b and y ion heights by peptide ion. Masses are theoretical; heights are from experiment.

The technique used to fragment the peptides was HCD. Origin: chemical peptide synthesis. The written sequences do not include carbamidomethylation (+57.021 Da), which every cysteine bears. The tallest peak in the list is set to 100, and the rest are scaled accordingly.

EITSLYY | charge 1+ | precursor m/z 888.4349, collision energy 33
182.081 11 y1+
243.134 100 b2+
344.182 36 b3+
345.145 64 y2+
431.214 60 b4+
544.298 16 b5+

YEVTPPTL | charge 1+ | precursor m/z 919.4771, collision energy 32
233.150 3 y2+
293.113 7 b2+
330.202 14 y3+
392.182 2 b3+
427.255 100 y4+
493.229 1 b4+
528.303 3 y5+

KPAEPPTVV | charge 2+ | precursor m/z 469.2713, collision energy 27
118.086 38 y1+
217.155 25 y2+
226.155 2 b2+
310.674 4 b6++
361.198 8 b7++
410.732 8 b8++
415.255 1 y4+
426.235 20 b4+
512.308 18 y5+
523.287 6 b5+
721.388 100 b7+
820.456 83 b8+

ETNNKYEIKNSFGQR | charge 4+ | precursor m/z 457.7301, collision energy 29
175.119 21 y1+
180.603 2 y3++
303.178 10 y2+
360.199 100 y3+
414.547 1 y10+++
418.722 15 y7++
475.264 16 y8++
495.260 7 y12+++
507.267 11 y4+
533.274 12 y13+++
539.786 9 y9++
566.957 5 y14+++
594.299 11 y5+
621.317 15 y10++
685.365 3 y11++
708.342 15 y6+
836.437 3 y7+

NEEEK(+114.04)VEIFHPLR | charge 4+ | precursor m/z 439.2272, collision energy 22
175.119 6 y1+
193.132 5 y3++
244.093 17 b2+
261.661 8 y4++
335.195 19 y5++
337.531 7 y8+++
372.662 5 b5++
373.135 4 b3+
385.256 25 y3+
391.737 32 y6++
418.244 9 y9+++
422.196 3 b6++
456.259 100 y7++
461.258 10 y10+++
502.178 6 b4+
504.272 20 y11+++
505.793 61 y8++
522.315 8 y4+
547.286 26 y12+++
626.862 4 y9++
669.383 9 y5+
744.316 5 b5+
782.467 4 y6+